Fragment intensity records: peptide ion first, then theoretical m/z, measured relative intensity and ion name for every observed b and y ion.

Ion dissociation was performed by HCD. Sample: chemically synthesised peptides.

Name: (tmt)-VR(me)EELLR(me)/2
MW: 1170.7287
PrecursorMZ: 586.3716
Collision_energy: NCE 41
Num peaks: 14
189.1346 100 y1
302.2187 3 y2
329.2386 17 b1
379.2239 17 b4++
415.3027 12 y3
435.7660 6 b5++
492.3080 4 b6++
499.3554 2 b2
544.3453 6 y4
628.3979 2 b3
673.3879 8 y5
757.4406 14 b4
870.5247 8 b5
983.6087 7 b6

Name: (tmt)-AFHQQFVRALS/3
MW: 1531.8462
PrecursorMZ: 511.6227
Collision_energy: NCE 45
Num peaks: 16
106.0499 4 y1
110.0706 93 imm. H
293.1710 7 b3++
301.2073 89 b1
357.2003 16 b4++
421.2296 6 b5++
446.2722 9 y4
448.2757 100 b2
494.7637 3 b6++
545.3406 9 y5
585.3347 26 b3
622.3485 2 b8++
692.4090 15 y6
713.3932 4 b4
820.4676 10 y7
948.5261 5 y8

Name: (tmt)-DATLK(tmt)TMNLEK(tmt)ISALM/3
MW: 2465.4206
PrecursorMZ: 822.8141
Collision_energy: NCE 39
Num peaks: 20
150.0583 8 y1
263.1424 10 y2
345.1971 100 b1
416.2343 35 b2
494.3156 59 b5++
517.2819 60 b3
544.8394 31 b6++
610.3597 28 b7++
630.3660 37 b4
667.3812 89 b8++
723.9232 33 b9++
788.4445 71 b10++
891.5535 23 y6
1020.5961 19 y7
1061.6227 18 y15++
1133.6802 14 y8
1247.7230 13 y9
1378.7635 9 y10
1479.8113 12 y11
1575.8816 9 b10

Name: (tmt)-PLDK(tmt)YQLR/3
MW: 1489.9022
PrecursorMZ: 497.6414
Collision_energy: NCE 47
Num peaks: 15
175.1190 100 y1
288.2030 14 y2
327.2230 3 b1
416.2616 8 y3
440.3070 16 b2
456.7996 38 b4++
468.7950 14 y5++
526.3085 4 y6++
538.3312 9 b5++
555.3340 42 b3
579.3250 8 y4
582.8505 2 y7++
602.3605 4 b6++
936.5828 2 y5
1164.6938 2 y7

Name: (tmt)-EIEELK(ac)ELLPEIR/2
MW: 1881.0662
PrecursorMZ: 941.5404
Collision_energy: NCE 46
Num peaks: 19
175.1190 66 y1
288.2030 79 y2
359.2128 100 b1
417.2456 2 y3
472.2969 28 b2
514.2984 31 y4
601.3395 39 b3
627.3824 10 y5
730.3821 58 b4
740.4665 14 y6
843.4661 28 b5
869.5091 5 y7
1013.5717 16 b6
1039.6146 3 y8
1142.6143 15 b7
1152.6987 7 y9
1281.7413 3 y10
1410.7838 3 y11
1523.8679 3 y12

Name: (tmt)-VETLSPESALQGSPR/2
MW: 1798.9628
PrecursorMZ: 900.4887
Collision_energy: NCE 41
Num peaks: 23
175.1190 29 y1
272.1717 45 y2
329.2386 83 b1
359.2037 11 y3
416.2252 21 y4
458.2812 100 b2
544.2838 13 y5
559.3289 80 b3
657.3679 8 y6
672.4130 47 b4
728.4050 9 y7
759.4450 72 b5
815.4370 32 y8
944.4796 4 y9
985.5403 9 b7
1041.5323 28 y10
1072.5724 9 b8
1128.5643 20 y11
1143.6095 8 b9
1241.6484 10 y12
1256.6936 3 b10
1342.6962 12 y13
1471.7388 11 y14

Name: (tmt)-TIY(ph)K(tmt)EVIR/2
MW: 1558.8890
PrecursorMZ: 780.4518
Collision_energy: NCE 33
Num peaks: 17
175.1190 100 y1
288.2030 27 y2
331.2179 30 b1
387.2714 37 y3
444.3019 15 b2
516.3140 5 y4
587.3197 6 b5++
615.3464 12 y7++
636.8539 15 b6++
687.3316 7 b3
693.3959 38 b7++
873.5719 9 y5
1116.6016 12 y6
1173.6321 18 b5
1229.6857 22 y7
1272.7006 16 b6
1385.7845 46 b7

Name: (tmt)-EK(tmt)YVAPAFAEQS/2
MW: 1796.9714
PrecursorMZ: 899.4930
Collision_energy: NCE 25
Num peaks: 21
234.1084 14 y2
359.2128 4 b1
363.1510 5 y3
434.1881 4 y4
573.8498 2 b6++
581.2566 5 y5
609.3683 15 b7++
682.9026 38 b8++
716.4707 2 b2
718.4211 47 b9++
749.3464 29 y7
782.9424 93 b10++
820.3835 11 y8
846.9717 100 b11++
879.5340 5 b3
978.6024 15 b4
1049.6395 34 b5
1217.7294 6 b7
1364.7979 5 b8
1435.8350 5 b9
1564.8776 5 b10